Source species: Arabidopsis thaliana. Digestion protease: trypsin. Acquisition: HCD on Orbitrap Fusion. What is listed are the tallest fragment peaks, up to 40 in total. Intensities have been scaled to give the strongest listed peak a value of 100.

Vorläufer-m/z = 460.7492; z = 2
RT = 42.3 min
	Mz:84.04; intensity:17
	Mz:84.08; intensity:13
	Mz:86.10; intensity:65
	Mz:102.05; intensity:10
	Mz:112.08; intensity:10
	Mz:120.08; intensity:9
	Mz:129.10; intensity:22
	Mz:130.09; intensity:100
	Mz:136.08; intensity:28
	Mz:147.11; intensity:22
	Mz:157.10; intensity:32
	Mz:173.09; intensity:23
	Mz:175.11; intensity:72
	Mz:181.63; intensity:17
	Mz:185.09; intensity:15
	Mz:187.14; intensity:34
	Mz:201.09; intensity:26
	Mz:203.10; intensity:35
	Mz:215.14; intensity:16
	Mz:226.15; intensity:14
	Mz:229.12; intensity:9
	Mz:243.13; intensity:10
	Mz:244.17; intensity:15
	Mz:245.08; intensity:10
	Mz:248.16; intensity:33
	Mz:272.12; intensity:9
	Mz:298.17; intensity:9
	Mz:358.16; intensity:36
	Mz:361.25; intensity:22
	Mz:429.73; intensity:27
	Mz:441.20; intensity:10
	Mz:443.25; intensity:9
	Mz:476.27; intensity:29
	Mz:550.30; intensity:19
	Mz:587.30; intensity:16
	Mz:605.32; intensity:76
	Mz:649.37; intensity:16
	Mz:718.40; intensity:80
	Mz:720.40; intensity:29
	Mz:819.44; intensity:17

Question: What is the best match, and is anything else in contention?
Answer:
1. TTIEDLTK - 99%

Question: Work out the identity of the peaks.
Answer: y1 = 147.11, y2 = 248.16, y3 = 361.25, y4 = 476.27, y5 = 605.32, y6 = 718.40, y7 = 819.44, b2 = 203.10, y1-H2O = 129.10, y1-NH3 = 130.09, y5-H2O = 587.30, b2-H2O = 185.09, b3-H2O = 298.17, a2 = 175.11, TI-CO internal = 187.14, TI internal = 215.14, DL internal = 229.12, IE internal = 243.13, ED internal = 245.08, IED internal = 358.16, immonium E-H2O = 84.04, immonium K-NH3 = 84.08, immonium L/I = 86.10, immonium E = 102.05

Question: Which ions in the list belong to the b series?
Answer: b2.

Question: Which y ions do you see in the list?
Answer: y1, y2, y3, y4, y5, y6 and y7.